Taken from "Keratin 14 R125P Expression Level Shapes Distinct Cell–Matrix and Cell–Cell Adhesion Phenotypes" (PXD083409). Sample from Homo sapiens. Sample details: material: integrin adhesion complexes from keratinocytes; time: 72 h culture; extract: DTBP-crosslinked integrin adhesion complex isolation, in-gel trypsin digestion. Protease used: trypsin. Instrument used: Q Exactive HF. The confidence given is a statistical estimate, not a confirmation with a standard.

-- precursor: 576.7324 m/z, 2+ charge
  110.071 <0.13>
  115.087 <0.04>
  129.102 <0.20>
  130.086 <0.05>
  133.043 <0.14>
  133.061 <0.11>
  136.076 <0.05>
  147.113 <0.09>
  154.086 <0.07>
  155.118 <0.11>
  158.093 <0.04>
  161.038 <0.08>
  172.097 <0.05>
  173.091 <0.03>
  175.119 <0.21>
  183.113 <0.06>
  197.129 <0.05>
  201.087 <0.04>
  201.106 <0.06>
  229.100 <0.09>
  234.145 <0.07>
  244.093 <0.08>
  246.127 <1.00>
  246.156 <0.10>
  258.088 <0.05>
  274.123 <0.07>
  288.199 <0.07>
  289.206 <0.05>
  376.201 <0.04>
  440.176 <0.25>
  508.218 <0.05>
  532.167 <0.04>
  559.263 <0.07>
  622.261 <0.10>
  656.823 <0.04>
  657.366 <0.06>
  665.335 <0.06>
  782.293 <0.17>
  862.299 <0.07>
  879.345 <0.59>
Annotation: 147.113: y1 +K | 234.145: y2 +S | 508.218: y4 +C(cam)N | 622.261: y5 +N | 782.293: y6 +C(cam) | 879.345: y7 +P | 440.176: y7^2+ | 274.123: b2 +C(cam)L | 129.102: y1-H2O | 130.086: y1-NH3 | 133.043: a1 | 246.127: a2 | 532.167: internal-PC(cam)NC(cam)
Matches:
1) C(cam)LPC(cam)NC(cam)NSK (confidence 0.99)
Monoisotopic mass: 1151.4522 Da; Explained intensity: 60%; Backbone bonds with an ion: 6 of 8; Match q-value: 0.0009; Protein match: Laminin subunit gamma-2 (LAMC2, Q13753); Observed mass: 1151.450 Da; Residues the ladder does not order: C1-L2, C6-N7